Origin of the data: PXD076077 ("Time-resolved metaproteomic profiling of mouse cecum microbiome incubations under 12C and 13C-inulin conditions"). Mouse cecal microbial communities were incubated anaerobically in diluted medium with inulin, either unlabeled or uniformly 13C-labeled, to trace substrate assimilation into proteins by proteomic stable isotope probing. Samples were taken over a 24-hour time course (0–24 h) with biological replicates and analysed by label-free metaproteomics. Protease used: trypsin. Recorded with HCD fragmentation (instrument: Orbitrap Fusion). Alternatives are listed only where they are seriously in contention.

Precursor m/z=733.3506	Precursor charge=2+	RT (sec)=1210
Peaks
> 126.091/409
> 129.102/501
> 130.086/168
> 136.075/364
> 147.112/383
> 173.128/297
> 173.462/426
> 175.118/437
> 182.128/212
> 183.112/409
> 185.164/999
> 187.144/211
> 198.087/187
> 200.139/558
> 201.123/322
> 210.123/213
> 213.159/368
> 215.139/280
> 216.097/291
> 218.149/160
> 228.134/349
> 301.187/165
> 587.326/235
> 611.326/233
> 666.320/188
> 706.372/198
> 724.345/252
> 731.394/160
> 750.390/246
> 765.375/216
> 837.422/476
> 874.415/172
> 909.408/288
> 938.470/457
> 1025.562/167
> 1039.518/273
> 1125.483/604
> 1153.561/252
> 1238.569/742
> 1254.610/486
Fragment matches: 136.075 -> Imm-Y, 175.118 -> y_1, 200.139 -> a_2, 210.123 -> b_2-H2O, 228.134 -> b_2, 666.320 -> y_5, 724.345 -> precursor-H2O²⁺, 909.408 -> y_7, 1125.483 -> y_9, 1238.569 -> y_10
Possible peptides: {"QVLSENEYQEAR": "fairly confident"}
Modifications: none
Molecular formula: C61H96N18O24
Theoretical neutral mass: 1464.6845 Da
Share of listed intensity explained: 30%
Backbone bonds with an ion: 5 of 11
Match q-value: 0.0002
Measured neutral mass: 1464.687 Da
Order not shown by the fragments: Q1-V2, S4-E5, N6-E7, Y8-A11